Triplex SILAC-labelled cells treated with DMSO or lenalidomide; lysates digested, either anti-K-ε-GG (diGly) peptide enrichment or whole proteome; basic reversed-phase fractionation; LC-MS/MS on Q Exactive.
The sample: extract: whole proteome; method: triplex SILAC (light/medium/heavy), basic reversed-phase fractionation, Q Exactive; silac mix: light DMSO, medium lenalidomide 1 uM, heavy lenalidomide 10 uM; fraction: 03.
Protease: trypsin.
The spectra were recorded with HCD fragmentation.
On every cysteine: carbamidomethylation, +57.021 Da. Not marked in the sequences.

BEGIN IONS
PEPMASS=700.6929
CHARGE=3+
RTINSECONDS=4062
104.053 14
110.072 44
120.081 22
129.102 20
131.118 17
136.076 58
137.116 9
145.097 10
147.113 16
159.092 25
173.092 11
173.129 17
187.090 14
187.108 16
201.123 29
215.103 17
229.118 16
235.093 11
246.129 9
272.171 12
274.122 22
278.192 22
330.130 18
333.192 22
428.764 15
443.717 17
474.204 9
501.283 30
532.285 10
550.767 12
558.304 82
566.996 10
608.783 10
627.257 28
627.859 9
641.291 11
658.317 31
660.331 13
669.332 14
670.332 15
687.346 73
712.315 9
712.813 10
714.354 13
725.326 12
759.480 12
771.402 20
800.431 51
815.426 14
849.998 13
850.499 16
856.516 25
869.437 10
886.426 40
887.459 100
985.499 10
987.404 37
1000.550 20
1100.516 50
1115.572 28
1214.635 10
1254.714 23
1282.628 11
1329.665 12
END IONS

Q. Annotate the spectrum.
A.
147.113	y1 +K
333.192	y2 +W
501.283	y4 +PA
558.304	y5 +G
687.346	y6 +E
800.431	y7 +L
887.459	y8 +S
1000.550	y9 +L
1115.572	y10 +D
1214.635	y11 +V
1329.665	y12 +D
173.092	b2 +AT
658.317	b6
771.402	b7 +I
886.426	b8 +D
443.717	b8²⁺
985.499	b9 +V
1100.516	b10 +D
550.767	b10²⁺
129.102	y1-H2O
669.332	y6-H2O
641.291	b6-NH3
1282.628	b12-H2O
145.097	a2
173.129	internal-LS-CO
187.108	internal-DV-CO
201.123	internal-LS
215.103	internal-DV
229.118	internal-ID
330.130	internal-DVD
159.092	Imm-W

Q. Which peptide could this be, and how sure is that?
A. ATKDNQIDVDLSLEGPAWK - confident, 99%

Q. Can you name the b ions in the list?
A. b2, b6, b7, b8, b9 and b10.